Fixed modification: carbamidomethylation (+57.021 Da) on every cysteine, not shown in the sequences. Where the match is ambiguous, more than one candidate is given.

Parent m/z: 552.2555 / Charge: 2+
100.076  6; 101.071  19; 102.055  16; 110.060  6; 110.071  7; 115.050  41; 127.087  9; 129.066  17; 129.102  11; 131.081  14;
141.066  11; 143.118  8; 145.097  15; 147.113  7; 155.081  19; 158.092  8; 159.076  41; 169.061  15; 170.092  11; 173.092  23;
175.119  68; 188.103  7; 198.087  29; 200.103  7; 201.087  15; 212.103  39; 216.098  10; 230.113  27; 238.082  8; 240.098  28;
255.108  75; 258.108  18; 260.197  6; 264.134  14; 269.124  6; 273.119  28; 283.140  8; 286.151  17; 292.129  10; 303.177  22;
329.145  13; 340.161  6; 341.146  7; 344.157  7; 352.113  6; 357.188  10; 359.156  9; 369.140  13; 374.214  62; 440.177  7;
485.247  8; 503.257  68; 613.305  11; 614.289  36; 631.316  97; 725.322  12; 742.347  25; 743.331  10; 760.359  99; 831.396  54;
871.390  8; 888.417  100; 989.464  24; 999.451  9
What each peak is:
y1	175.12
y2	303.18
y3	374.21
y4	503.26
y5	631.32
y6	760.36
y7	831.40
y8	888.42
y9	989.46
b1	115.05
b2	216.10
b3	273.12
b4	344.16
y1-NH3	158.09
y2-NH3	286.15
y3-NH3	357.19
y4-H2O	485.25
y5-H2O	613.31
y5-NH3	614.29
y6-H2O	742.35
y6-NH3	743.33
y8-NH3	871.39
b2-H2O	198.09
b3-H2O	255.11
a2	188.10
int(GA)	129.07
int(TG-CO)	131.08
int(TG-H2O)	141.07
int(TG)	159.08
int(AE-CO)	173.09
int(AQ)	200.10
int(AE)	201.09
int(TGA-H2O)	212.10
int(TGA)	230.11
int(EQ-H2O)	240.10
int(EQ)	258.11
int(AEQ)	329.15
int(TGAE)	359.16
imm(Q)	101.07
imm(E)	102.06
Likeliest peptide: [+43.0058]-ATGAEQEAQR - secure, 99%
Modifications: carbamylation on the N-terminus
Molecular formula: C42H70N16O19
Calculated monoisotopic mass: 1102.5003 Da
Precursor error: -3.5 ppm
Intensity explained: 84%
Bond coverage: 9 of 9
Protein match: GTPase IMAP family member 4 (GIMAP4, Q9NUV9)
Location: 193-202
Protein's organism: Homo sapiens
Observed mass: 1102.496 Da
Stretches of unproven order: none

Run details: Sample source (organism): Homo sapiens. Experimental condition: clinical group: histologically normal; time: adult; material: monocytes; extract: basic reversed-phase peptide fractionation; method: basic reversed-phase fractionation, LTQ Orbitrap Velos; fraction: 16. The proteins had been digested by trypsin. Peptide fragmentation: HCD.